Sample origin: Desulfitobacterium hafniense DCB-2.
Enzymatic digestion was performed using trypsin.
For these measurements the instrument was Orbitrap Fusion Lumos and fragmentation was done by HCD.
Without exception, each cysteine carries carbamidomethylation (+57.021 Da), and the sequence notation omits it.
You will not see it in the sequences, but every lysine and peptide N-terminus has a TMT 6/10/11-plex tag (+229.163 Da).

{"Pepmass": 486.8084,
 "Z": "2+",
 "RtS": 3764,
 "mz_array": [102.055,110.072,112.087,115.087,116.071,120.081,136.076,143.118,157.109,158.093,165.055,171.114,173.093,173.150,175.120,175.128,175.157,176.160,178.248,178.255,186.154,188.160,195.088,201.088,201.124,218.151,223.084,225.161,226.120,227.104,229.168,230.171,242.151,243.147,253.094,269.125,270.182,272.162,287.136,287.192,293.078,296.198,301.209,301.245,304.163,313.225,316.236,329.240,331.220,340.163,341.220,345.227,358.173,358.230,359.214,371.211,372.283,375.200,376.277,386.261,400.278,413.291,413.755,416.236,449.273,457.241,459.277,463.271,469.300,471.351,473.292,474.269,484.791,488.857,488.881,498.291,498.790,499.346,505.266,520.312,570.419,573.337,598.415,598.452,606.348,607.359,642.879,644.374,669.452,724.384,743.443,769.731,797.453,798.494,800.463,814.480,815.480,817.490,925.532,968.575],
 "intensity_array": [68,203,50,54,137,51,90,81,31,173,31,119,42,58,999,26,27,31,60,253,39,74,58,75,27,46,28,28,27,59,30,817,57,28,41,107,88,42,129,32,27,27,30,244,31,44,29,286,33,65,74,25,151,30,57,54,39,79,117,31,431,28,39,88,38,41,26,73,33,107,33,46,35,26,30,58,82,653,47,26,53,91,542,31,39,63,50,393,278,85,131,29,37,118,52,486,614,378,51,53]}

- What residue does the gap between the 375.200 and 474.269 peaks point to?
  Difference 99.069, in line with valine (V) (residue mass 99.068).

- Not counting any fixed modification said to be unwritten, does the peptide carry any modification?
  No modifications to list.

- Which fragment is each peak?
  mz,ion
175.120,y1 +R
304.163,y2 +E
375.200,y3 +A
474.269,y4 +V
573.337,y5 +V
644.374,y6 +A
329.240,b1 +V
400.278,b2 +A
499.346,b3 +V
598.415,b4 +V
669.452,b5 +A
798.494,b6 +E
157.109,y1-H2O
158.093,y1-NH3
287.136,y2-NH3
358.173,y3-NH3
457.241,y4-NH3
301.245,a1
372.283,a2
471.351,a3
570.419,a4
143.118,internal AV-CO
171.114,internal AV
173.093,internal AE-CO
201.088,internal AE
270.182,internal AVV
341.220,internal AVVA
102.055,imm. E
112.087,imm. R-NH3
230.171,whole tag

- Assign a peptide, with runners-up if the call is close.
  VAVVAER
ID confidence: 99%

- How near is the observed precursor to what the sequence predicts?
  The mass error is +5.7 ppm, as the calculated m/z is 486.8056.

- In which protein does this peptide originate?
  HAD superfamily (Subfamily IIIA) phosphatase, TIGR01668 (Dhaf_3538, B8FQ95), residues 76 to 82.

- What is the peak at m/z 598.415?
  m/z 598.415 is labelled b4, which refers to the first 4 residues (VAVV), charge 1+.